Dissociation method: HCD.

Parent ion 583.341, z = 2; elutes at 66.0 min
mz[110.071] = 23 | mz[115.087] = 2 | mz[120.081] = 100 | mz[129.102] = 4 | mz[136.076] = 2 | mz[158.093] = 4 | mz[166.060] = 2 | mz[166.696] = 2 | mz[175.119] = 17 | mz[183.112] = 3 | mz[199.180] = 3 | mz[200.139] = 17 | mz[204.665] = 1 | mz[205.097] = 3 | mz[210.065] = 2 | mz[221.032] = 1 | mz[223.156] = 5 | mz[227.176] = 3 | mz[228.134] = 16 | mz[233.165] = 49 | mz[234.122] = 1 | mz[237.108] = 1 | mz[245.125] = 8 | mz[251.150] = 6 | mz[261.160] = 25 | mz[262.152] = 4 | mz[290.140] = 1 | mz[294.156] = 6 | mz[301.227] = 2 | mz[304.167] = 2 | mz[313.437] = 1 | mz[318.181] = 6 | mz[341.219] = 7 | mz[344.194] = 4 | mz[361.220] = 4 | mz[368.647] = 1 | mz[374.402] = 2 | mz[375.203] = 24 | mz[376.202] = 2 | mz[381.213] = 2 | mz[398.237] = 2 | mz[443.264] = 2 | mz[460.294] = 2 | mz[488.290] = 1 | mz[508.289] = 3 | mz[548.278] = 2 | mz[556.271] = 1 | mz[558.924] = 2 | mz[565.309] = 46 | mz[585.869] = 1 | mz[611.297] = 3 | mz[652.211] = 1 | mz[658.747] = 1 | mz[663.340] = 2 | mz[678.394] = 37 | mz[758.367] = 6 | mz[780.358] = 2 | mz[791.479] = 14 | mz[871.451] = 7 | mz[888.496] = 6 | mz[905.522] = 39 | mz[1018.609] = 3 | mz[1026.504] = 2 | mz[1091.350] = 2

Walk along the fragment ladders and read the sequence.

For the precursor at m/z 583.341 in charge state 2+, the neutral mass is 1164.667 Da.

y series from the C-terminal end, starting value H2O + H+ (19.018):
y1 175.119: +156.101 = R
y2 262.152: +87.033 = S
y3 361.220: +99.068 = V
y4 508.289: +147.069 = F
y5 565.309: +57.020 = G
y6 678.394: +113.085 = L/I
y7 791.479: +113.085 = L/I
y8 905.522: +114.043 = N
y9 1018.609: +113.087 = L/I
From the final y ion to the full peptide (MH+): 147.07 = F

b series, read from the N-terminus, beginning at a proton (1.007):
b2 261.160: +260.153 = a gap (could be F + L/I, in either order)
b3 375.203: +114.043 = N
b4 488.290: +113.087 = L/I

Spectrum assigned to FLNLIGFVSR (calc. 1164.666 Da). Telling L from I takes more than these masses.

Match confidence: confident
Peak identities: y_1+ 175.12, y_2+ 262.15, y_3+ 361.22, y_4+ 508.29, y_5+ 565.31, y_6+ 678.39, y_7+ 791.48, y_8+ 905.52, y_9+ 1018.61, b_2+ 261.16, b_3+ 375.20, b_4+ 488.29, y_1-NH3+ 158.09, y_2-NH3+ 245.13, y_3-NH3+ 344.19, y_8-NH3+ 888.50, a_2+ 233.17, a_4+ 460.29, internal-LI-CO 199.18, internal-LN-CO 200.14, internal-GF 205.10, internal-LI 227.18, internal-LN 228.13, internal-GFV 304.17, internal-IGF 318.18, internal-LNL 341.22, internal-NLIG 398.24, immonium F 120.08